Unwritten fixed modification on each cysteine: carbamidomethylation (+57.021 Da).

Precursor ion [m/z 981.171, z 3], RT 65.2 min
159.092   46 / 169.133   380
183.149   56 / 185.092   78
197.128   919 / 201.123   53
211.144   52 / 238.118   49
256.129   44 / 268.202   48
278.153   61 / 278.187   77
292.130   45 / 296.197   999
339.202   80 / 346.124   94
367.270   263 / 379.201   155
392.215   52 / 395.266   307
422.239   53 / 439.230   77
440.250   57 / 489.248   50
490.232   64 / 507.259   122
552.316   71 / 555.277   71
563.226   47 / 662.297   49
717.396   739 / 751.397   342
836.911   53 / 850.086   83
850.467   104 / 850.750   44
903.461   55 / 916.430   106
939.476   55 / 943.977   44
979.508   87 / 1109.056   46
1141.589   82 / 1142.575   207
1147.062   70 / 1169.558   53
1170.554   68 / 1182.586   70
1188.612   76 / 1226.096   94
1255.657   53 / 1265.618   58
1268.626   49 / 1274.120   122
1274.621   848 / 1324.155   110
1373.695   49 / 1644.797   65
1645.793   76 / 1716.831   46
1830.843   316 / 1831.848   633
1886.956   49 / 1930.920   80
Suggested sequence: VPVVPSACFVNTYTRSFIADPLQTMK
Est. probability: 0.90
Chemical formula: C133H209N33O38S2
Calculated mass: 2940.4878 Da
Bond coverage: 8 of 25
Source protein: RE66761p (Tom70, Q8MT29)
Species: Drosophila melanogaster
Measured neutral mass: 2940.491 Da
Fragment ions:
159.092   46 <none> / 169.133   380 <a2>
183.149   56 <internal PL-CO> / 185.092   78 <internal PS>
197.128   919 <b2> / 201.123   53 <none>
211.144   52 <internal PL> / 238.118   49 <internal PSA-H2O>
256.129   44 <internal PSA> / 268.202   48 <a3>
278.153   61 <y2> / 278.187   77 <b3-H2O>
292.130   45 <none> / 296.197   999 <b3>
339.202   80 <internal PLQ> / 346.124   94 <none>
367.270   263 <a4> / 379.201   155 <y3>
392.215   52 <none> / 395.266   307 <b4>
422.239   53 <none> / 439.230   77 <none>
440.250   57 <internal PLQT> / 489.248   50 <y4-H2O>
490.232   64 <y4-NH3> / 507.259   122 <y4>
552.316   71 <none> / 555.277   71 <none>
563.226   47 <internal PSACF> / 662.297   49 <internal PSACFV>
717.396   739 <y6> / 751.397   342 <none>
836.911   53 <none> / 850.086   83 <none>
850.467   104 <none> / 850.750   44 <none>
903.461   55 <y8> / 916.430   106 <none>
939.476   55 <b9-H2O> / 943.977   44 <none>
979.508   87 <none> / 1109.056   46 <none>
1141.589   82 <none> / 1142.575   207 <none>
1147.062   70 <none> / 1169.558   53 <none>
1170.554   68 <none> / 1182.586   70 <none>
1188.612   76 <none> / 1226.096   94 <none>
1255.657   53 <none> / 1265.618   58 <y22-NH3 2+>
1268.626   49 <none> / 1274.120   122 <y22 2+>
1274.621   848 <none> / 1324.155   110 <b24-NH3 2+>
1373.695   49 <none> / 1644.797   65 <none>
1645.793   76 <none> / 1716.831   46 <none>
1830.843   316 <none> / 1831.848   633 <none>
1886.956   49 <none> / 1930.920   80 <none>

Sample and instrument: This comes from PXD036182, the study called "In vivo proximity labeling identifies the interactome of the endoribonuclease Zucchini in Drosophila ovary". Species sampled: Drosophila melanogaster. Conditions of this sample: material: ovary; genotype: transgenic Zucchini-TurboID; treatment: bait: Zucchini-TurboID; extract: streptavidin-enriched biotinylated peptides. Digested with trypsin. The instrument in this experiment was Orbitrap Eclipse; ions were fragmented by HCD.